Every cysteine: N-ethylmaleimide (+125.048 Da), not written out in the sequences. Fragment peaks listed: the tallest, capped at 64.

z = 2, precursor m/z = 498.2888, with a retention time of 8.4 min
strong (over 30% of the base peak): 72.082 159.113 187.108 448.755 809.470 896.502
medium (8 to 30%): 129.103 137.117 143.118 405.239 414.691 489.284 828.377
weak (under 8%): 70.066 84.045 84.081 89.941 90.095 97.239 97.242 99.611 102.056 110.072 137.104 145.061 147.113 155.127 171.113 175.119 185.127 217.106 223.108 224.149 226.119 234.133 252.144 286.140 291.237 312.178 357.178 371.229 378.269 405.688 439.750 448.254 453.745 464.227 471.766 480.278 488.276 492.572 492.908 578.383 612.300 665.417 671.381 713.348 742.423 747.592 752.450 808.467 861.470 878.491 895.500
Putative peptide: VSGSSSISK[+8.0142]K[+8.0142] [99%]
Modifications: a heavy SILAC label on K9 and a heavy SILAC label on K10 | Formula: C28[13C]12H74N8[15N]4O16 | Calculated monoisotopic mass: 994.5630 Da | Precursor error: +0.1 ppm | Intensity explained: 68% | Bonds covered: 8 of 9 | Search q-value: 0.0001 | Neutral mass: 994.563 Da
Interpreted peaks: 155.127 -> y1, 291.237 -> y2, 378.269 -> y3, 578.383 -> y5, 665.417 -> y6, 752.450 -> y7, 809.470 -> y8, 405.239 -> y8++, 896.502 -> y9, 448.755 -> y9++, 187.108 -> b2, 137.117 -> y1-H2O, 878.491 -> y9-H2O, 439.750 -> y9-H2O++, 226.119 -> b3-H2O, 159.113 -> a2, 489.284 -> precursor-H2O++, 145.061 -> internal-SG, 224.149 -> internal-SK[+8.0142], 72.082 -> immonium V

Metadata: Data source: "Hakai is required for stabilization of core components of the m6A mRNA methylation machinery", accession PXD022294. The sample was prepared from Drosophila melanogaster. Conditions of this sample: strain: S2R+; material: cells; silac mix: Hakai knockdown (heavy) vs lacZ control knockdown (light), forward. enzyme=trypsin. Instrument used: Q Exactive Plus. Fragmentation used: HCD.